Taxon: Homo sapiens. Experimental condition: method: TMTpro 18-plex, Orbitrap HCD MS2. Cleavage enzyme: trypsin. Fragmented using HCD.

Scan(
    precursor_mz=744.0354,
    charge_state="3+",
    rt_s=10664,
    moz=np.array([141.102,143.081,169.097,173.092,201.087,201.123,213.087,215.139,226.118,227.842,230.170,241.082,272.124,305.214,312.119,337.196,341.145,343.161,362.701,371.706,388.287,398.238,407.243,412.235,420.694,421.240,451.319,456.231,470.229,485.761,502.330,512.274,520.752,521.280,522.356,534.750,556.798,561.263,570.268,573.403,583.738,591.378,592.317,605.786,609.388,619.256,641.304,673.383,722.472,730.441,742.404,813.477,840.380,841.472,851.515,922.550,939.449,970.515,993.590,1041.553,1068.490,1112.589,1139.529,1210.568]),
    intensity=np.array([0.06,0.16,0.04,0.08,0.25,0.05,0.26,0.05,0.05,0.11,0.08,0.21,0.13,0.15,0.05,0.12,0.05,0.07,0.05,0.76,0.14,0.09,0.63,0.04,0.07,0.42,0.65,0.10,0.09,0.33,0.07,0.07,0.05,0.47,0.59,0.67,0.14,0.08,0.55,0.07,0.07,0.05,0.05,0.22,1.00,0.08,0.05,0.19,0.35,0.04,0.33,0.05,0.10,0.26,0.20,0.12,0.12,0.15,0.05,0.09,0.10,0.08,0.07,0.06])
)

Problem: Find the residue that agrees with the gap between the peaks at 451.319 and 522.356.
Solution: The match is alanine (A): gap 71.037, residue mass 71.037.

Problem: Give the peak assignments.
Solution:
internal AA: 143.081
internal EA-CO: 173.092
internal EA: 201.087
internal LS: 201.123
b2-H3PO4+: 241.082
internal EAA: 272.124
tag ion: 305.214
b3-H3PO4++: 337.196
internal EAAA: 343.161
b4-H3PO4++: 420.694
y1+: 451.319
b5-H3PO4++: 470.229
y2+: 522.356
b6-H3PO4++: 534.750
b7-H3PO4++: 570.268
b6++: 583.738
y3-H2O+: 591.378
b8-H3PO4++: 605.786
y3+: 609.388
b7++: 619.256
b9-H3PO4++: 641.304
b3-H3PO4+: 673.383
y4+: 722.472
b4-H3PO4+: 840.380
y5+: 851.515
y6+: 922.550
b5-H3PO4+: 939.449
y7+: 993.590
b6-H3PO4+: 1068.490
b7-H3PO4+: 1139.529
b8-H3PO4+: 1210.568

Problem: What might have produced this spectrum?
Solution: {"(ac)-S(ph)EK(tmtpro)S(ph)VEAAAELSAK(tmtpro)": "very strong"}

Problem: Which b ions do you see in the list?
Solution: b6 and b7.

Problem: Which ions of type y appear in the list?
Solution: y1, y2, y3, y4, y5, y6 and y7.

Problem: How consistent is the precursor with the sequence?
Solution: A theoretical m/z of 744.0349 puts the error at +0.7 ppm.

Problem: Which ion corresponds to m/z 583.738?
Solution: m/z 583.738 is b6++: the first 6 residues (SEKSVE), charge 2+.